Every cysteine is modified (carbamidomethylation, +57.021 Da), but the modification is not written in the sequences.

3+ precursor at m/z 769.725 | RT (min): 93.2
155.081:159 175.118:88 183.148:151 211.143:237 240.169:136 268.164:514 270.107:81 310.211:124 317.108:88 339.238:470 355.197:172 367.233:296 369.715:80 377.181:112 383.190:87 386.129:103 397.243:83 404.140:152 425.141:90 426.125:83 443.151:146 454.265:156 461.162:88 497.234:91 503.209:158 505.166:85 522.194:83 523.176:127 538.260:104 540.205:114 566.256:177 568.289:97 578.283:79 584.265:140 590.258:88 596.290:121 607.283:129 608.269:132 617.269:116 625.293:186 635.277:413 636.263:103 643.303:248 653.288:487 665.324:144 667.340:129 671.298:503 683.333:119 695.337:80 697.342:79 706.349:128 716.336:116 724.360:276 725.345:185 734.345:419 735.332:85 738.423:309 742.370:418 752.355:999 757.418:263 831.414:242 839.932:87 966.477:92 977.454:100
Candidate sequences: no reliable match

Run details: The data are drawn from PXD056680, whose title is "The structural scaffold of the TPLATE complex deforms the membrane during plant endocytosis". Organism(s): Arabidopsis thaliana. Proteolysis: trypsin.